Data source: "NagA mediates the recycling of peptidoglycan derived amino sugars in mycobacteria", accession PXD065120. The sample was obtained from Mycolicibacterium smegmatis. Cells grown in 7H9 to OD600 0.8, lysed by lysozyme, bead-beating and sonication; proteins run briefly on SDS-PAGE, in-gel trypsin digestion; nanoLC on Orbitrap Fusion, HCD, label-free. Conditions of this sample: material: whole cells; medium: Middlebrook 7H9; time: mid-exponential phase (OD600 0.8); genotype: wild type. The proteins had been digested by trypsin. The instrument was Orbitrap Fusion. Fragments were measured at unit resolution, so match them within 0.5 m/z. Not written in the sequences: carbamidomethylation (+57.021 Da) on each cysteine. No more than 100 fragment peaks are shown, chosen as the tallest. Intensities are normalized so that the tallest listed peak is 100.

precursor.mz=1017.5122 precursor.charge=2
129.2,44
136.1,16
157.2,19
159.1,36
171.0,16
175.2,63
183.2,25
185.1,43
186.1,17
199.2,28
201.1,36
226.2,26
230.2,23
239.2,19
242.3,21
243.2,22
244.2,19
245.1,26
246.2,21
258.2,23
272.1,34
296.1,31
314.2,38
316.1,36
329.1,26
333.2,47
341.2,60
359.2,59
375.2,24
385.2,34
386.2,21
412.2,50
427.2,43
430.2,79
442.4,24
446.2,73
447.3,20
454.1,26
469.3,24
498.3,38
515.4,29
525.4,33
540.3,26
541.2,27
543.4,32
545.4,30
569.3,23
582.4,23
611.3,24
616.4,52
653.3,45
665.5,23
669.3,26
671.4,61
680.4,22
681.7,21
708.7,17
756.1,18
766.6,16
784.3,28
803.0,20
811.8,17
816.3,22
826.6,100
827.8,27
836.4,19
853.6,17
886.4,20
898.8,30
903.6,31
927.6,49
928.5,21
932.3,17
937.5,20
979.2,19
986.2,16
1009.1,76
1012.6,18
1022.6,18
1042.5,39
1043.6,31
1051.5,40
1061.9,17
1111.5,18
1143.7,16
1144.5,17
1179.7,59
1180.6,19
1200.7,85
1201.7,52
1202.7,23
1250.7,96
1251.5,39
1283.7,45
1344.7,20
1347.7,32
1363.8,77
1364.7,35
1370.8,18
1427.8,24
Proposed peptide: TGAEALGSM[Oxidation]GTDTPIAVLSAR (0.99)
Mods: oxidation on M9
Chemical formula: C84H144N24O32S
Share of listed intensity explained: 36%
Backbone bonds with an ion: 17 of 20
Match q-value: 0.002
Measured neutral mass: 2033.010 Da
Stretches of unproven order: T1-G2, G7-S8, P14-I15
Identified fragments: 175.2 is y1, 246.2 is y2, 333.2 is y3, 446.2 is y4, 545.4 is y5, 616.4 is y6, 826.6 is y8, 927.6 is y9, 1042.5 is y10, 1143.7 is y11, 1200.7 is y12, 1347.7 is y13, 803.0 is y16(2+), 159.1 is b2, 230.2 is b3, 359.2 is b4, 430.2 is b5, 543.4 is b6, 157.2 is y1-H2O, 341.2 is b4-H2O, 412.2 is b5-H2O, 669.3 is b8-H2O, 816.3 is b9-H2O, 515.4 is a6, 447.3 is y4+i, 928.5 is y9+i, 1043.6 is y10+i, 1201.7 is y12+i